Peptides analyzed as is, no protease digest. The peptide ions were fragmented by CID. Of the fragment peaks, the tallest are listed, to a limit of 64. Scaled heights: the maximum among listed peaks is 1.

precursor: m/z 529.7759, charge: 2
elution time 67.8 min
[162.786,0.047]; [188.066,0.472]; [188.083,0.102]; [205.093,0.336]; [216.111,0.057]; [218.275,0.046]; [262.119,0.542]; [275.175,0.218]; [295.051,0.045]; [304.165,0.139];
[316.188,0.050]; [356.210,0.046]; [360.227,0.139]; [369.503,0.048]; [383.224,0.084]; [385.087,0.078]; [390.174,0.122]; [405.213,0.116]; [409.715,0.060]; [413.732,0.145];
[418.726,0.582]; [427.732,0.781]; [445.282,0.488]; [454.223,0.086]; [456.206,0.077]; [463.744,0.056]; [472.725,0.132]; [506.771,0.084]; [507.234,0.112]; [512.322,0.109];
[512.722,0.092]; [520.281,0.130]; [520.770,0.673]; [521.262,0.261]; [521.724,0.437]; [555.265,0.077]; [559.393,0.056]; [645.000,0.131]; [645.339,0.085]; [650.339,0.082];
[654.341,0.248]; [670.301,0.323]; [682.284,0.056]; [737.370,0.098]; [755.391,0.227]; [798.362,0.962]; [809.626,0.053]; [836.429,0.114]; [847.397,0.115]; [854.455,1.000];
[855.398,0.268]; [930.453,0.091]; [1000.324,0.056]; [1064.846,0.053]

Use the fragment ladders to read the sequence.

For precursor m/z 529.7759 and charge 2+: neutral mass 1057.537 Da.

The y-ion series, read from the C-terminus, with a start of 19.018 (water plus a proton):
y1 205.093: +186.075 = W
y2 304.165: +99.072 = V
y3 405.213: +101.048 = T
y? 930.453: +525.240 = an open gap
From: last y ion; to: whole peptide (MH+); difference: 128.09 = K

b series read N-terminus first; origin at a proton (1.007):
b? 454.223: +453.216 = an open gap
b? 555.265: +101.042 = T
b? 654.341: +99.076 = V
b? 755.391: +101.050 = T
b? 854.455: +99.064 = V
Remainder from the last b ion to MH+ minus water: 186.08 = W

From b 454.223, y 930.453 and the neutral mass: 325.12 = an open gap

So far the sequence reads K[325.12]TVTVW, with masses in place of the unread parts.

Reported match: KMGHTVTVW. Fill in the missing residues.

325.12 Da is MGH, whose residues add up to 325.121.
Its calculated mass is 1057.538 Da, and the precursor gives 1057.537.

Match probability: 0.99
Marked peaks:
205.093 → y1
304.165 → y2
405.213 → y3
418.726 → b8-18(2+)
427.732 → b8(2+)
454.223 → b4
520.770 → precursor-18(2+)
521.262 → precursor-17(2+)
555.265 → b5
654.341 → b6
737.370 → b7-18
755.391 → b7
854.455 → b8
930.453 → y8
Probably co-isolated: DPDKDVQGW/2 at m/z 530.24, with y2 262.119, b4 456.206, b6 670.301, b7 798.362, y7 847.397